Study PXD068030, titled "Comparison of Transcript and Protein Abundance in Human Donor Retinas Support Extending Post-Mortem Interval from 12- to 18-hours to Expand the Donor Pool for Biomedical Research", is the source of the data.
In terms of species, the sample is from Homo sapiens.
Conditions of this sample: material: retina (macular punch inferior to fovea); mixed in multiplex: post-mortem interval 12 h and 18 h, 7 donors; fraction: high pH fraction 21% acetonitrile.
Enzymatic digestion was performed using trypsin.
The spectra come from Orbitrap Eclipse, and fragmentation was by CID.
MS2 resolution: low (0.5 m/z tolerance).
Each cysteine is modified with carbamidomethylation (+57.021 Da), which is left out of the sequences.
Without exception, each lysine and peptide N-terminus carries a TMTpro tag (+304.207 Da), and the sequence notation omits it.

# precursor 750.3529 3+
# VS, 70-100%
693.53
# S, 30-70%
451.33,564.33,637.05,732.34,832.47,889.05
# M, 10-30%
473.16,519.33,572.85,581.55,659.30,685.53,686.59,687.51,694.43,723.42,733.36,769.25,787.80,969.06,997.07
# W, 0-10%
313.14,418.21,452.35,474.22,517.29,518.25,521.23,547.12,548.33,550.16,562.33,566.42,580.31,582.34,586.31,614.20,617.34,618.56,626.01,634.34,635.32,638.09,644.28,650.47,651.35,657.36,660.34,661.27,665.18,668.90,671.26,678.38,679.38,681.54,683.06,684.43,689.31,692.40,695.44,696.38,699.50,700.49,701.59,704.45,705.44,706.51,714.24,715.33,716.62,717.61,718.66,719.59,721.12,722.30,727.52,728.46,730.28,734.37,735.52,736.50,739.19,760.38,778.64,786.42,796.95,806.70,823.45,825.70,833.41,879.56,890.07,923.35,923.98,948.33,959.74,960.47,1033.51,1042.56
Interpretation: LTPGCEAEAETEAICFF (90%)
PTMs: only the fixed ones | Chemical formula: C92[13C]7H150N20[15N]2O33S2 | Mass error: +0.7 ppm | Intensity explained: 25% | Bonds covered: 8 of 16 | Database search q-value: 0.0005 | From protein: Fatty acid synthase (FASN, P49327) | Protein positions: 2355-2371 | Species: Homo sapiens | Precursor neutral mass: 2248.037 Da | Order not fixed by the main ion series: P3-A9, E10-T11
Interpreted peaks: 313.14 (y2), 473.16 (y3), 586.31 (y4), 657.36 (y5), 786.42 (y6), 418.21 (b1), 519.33 (b2), 617.34 (b9++), 732.34 (b11++), 796.95 (b12++), 832.47 (b13++), 889.05 (b14++), 969.06 (b15++), 572.85 (b8-H2O++), 723.42 (b11-H2O++), 474.22 (y3 13C)